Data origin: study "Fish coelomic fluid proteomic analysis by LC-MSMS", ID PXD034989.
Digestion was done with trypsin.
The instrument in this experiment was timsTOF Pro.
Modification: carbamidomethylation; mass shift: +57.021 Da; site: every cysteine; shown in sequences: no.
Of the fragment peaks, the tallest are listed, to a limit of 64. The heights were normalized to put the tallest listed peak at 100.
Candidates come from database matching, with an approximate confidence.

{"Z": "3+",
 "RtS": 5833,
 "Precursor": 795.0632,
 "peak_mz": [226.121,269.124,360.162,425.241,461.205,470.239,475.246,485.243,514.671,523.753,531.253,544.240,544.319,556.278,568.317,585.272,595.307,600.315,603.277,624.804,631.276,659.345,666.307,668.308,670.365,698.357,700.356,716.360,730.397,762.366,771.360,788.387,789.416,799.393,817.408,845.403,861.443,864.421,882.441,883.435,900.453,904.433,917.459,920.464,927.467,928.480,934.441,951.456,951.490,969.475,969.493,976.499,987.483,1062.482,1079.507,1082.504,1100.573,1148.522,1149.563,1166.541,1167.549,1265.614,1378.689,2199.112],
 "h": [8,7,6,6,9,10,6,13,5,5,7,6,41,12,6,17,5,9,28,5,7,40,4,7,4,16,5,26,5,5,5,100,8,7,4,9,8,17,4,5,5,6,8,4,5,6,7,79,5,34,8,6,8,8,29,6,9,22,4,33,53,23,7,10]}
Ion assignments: y4 544.319; y5 +D 659.345; y6 +E 788.387; y7 +Y 951.456; y8 +Q 1079.507; y9 +S 1166.541; y10 +V 1265.614; y11 +L 1378.689; b6 603.277; b7 +I 716.360; b8 +T 817.408; y6-17 771.360; y8-17 1062.482; y8-18^2+ 531.253; y9-18 1148.522; y15-17^2+ 882.441; b3-18 226.121; b5-18 470.239; b6-18 585.272; b7-18 698.357; b8-18 799.393; b9-18 900.453; b10-18 987.483; b11-18 1100.573; a8 789.416; internal TIMD 461.205
Best candidate: AATIMDITTSLVSQYEDQLQR, secure
Modified residues: none; Explained intensity: 62%; Cleavages seen: 11 of 20; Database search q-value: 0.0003; Measured neutral mass: 2382.168 Da; Order not fixed by the main ion series: A1-D6, T9-S10, Q18-R21